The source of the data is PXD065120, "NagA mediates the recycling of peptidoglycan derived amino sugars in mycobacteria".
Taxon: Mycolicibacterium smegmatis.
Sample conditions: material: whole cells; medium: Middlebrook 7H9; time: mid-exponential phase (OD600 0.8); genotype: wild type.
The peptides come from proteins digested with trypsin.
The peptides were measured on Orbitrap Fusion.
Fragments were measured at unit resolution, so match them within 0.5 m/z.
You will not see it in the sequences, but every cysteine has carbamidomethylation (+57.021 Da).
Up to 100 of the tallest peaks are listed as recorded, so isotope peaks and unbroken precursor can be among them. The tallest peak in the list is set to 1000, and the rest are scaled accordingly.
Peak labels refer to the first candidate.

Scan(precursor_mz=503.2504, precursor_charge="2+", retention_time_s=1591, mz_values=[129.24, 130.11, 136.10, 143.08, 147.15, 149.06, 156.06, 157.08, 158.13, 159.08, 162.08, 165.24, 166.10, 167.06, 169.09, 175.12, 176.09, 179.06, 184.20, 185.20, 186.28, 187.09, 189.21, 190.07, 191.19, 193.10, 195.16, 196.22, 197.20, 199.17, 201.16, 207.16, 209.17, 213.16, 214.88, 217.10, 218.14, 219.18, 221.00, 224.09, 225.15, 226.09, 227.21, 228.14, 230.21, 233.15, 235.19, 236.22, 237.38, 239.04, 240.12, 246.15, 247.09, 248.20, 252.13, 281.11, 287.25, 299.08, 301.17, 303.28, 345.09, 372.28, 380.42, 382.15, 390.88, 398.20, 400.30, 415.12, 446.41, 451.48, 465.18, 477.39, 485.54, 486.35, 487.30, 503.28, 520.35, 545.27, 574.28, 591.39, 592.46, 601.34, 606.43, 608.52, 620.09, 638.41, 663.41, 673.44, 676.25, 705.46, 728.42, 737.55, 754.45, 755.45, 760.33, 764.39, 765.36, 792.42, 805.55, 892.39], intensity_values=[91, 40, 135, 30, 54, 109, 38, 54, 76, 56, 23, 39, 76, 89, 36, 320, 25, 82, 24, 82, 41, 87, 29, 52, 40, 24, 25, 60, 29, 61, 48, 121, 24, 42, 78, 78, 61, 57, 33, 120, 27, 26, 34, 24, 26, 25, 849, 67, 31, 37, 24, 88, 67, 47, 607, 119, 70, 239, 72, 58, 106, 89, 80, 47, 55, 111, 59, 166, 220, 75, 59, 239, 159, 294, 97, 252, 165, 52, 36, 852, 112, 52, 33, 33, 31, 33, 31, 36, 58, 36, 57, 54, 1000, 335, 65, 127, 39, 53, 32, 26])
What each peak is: y1 +R at 175.12, y4 +MTL at 520.35, y5 +A at 591.39, y6 +Y at 754.45, y7++ +H at 446.41, b2 +NH at 252.13, b3 +Y at 415.12, b4 +A at 486.35, y1-NH3 at 158.13, y3-NH3 at 372.28, b2-NH3 at 235.19, b3-NH3 at 398.20, a2 at 224.09, immonium Y at 136.10, b4 iso1 at 487.30, y5 iso1 at 592.46, y6 iso1 at 755.45
Peptide: NHYAMTLR - confident
Mods: none
Theoretical neutral mass: 1004.4862 Da
Precursor error: +0.1 ppm
Explained intensity: 52%
From protein: Cyclopropane fatty-acyl-phospholipid synthase (MSMEI_6119, I7FML1)
Position in protein: 362-369
Organism: Mycolicibacterium smegmatis
Neutral mass: 1004.486 Da